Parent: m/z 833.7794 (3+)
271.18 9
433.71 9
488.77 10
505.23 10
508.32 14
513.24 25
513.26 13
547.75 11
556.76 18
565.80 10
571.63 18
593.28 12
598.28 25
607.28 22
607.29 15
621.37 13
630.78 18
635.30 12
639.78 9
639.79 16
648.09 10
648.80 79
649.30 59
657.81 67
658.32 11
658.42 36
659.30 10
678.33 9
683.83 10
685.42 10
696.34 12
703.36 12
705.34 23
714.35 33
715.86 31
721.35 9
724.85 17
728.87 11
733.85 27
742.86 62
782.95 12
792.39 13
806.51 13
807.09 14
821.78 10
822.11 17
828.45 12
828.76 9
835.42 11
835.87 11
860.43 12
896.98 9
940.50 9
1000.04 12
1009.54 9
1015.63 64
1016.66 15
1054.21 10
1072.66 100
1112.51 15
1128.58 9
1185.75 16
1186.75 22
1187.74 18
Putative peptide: HTGIHGSTFSSTTLGPIFWLLVK (confidence 90%)
Theoretical neutral mass: 2498.3322 Da; Precursor mass error: -6.3 ppm; Explained intensity: 54%; Source protein: Retinol dehydrogenase 13 (RDH13, Q8NBN7); Position in protein: 240-262; Residues the ladder does not order: H1-S10, P16-F18, W19-K23
Fragment matches:
271.18 9 n/a
433.71 9 n/a
488.77 10 n/a
505.23 10 n/a
508.32 14 y8^2
513.24 25 b10^2
513.26 13 n/a
547.75 11 b11-H2O^2
556.76 18 b11^2
565.80 10 n/a
571.63 18 n/a
593.28 12 n/a
598.28 25 b12-H2O^2
607.28 22 b12^2
607.29 15 n/a
621.37 13 n/a
630.78 18 n/a
635.30 12 n/a
639.78 9 n/a
639.79 16 n/a
648.09 10 n/a
648.80 79 b13-H2O^2
649.30 59 n/a
657.81 67 b13^2
658.32 11 n/a
658.42 36 y5
659.30 10 n/a
678.33 9 n/a
683.83 10 n/a
685.42 10 y12-H2O^2
696.34 12 n/a
703.36 12 n/a
705.34 23 b14-H2O^2
714.35 33 b14^2
715.86 31 n/a
721.35 9 n/a
724.85 17 n/a
728.87 11 n/a
733.85 27 b15-H2O^2
742.86 62 b15^2
782.95 12 n/a
792.39 13 n/a
806.51 13 n/a
807.09 14 n/a
821.78 10 n/a
822.11 17 n/a
828.45 12 n/a
828.76 9 n/a
835.42 11 n/a
835.87 11 n/a
860.43 12 n/a
896.98 9 y16-NH3^2
940.50 9 y17-NH3^2
1000.04 12 n/a
1009.54 9 n/a
1015.63 64 y8
1016.66 15 n/a
1054.21 10 n/a
1072.66 100 y9
1112.51 15 b11
1128.58 9 n/a
1185.75 16 y10
1186.75 22 y10 13C
1187.74 18 n/a

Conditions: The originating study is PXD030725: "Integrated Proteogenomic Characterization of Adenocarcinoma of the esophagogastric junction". Species sampled: Homo sapiens. Sample conditions: material: esophagogastric junction tissue. Proteolysis was carried out with trypsin. The mass spectrometer was autoflex.